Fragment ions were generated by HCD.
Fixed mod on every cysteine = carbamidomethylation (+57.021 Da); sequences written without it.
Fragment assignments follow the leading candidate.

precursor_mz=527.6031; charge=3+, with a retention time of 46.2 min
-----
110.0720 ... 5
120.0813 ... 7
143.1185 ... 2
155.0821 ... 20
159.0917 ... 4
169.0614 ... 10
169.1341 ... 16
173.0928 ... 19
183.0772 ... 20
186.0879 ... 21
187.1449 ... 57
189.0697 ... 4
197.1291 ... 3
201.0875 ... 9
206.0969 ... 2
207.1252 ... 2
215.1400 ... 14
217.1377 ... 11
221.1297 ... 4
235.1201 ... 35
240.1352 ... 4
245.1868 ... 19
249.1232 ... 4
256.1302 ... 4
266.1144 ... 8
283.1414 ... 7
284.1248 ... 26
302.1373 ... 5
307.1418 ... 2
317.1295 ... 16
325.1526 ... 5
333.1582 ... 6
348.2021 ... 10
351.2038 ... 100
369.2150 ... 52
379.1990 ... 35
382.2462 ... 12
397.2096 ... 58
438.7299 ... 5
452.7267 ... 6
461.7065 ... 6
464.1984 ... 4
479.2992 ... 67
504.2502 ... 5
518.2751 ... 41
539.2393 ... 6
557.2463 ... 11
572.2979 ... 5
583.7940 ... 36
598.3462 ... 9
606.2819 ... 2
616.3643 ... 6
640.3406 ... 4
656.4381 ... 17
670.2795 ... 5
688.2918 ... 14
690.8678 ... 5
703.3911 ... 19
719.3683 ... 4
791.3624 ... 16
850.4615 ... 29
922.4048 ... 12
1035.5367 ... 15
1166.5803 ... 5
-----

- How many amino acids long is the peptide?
  It contains 14 residues.

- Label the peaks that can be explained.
  m/z 245.19: y2 +IL
m/z 382.25: y3 +H
m/z 479.30: y4 +P
m/z 616.36: y5 +H
m/z 703.39: y6 +S
m/z 850.46: y7 +F
m/z 1035.54: y9 +GQ
m/z 518.28: y9²⁺
m/z 1166.58: y10 +M
m/z 583.79: y10²⁺
m/z 640.34: y11²⁺ +I
m/z 690.87: y12²⁺ +T
m/z 201.09: b2 +EA
m/z 302.14: b3 +T
m/z 183.08: b2-H2O
m/z 284.12: b3-H2O
m/z 397.21: b4-H2O
m/z 173.09: a2
m/z 186.09: internal GQ
m/z 187.14: internal TI-CO
m/z 189.07: internal MG
m/z 197.13: internal TI-H2O
m/z 207.13: internal HP-CO
m/z 215.14: internal TI
m/z 235.12: internal HP
m/z 317.13: internal MGQ
m/z 333.16: internal GQF
m/z 348.20: internal PHI
m/z 464.20: internal MGQF
m/z 110.07: immonium H
m/z 120.08: immonium F

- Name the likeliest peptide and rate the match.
  EATIMGQFSHPHIL
Conf.: 0.99

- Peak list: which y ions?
  y2, y3, y4, y5, y6, y7, y9, y10, y11 and y12.

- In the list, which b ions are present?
  b2 and b3.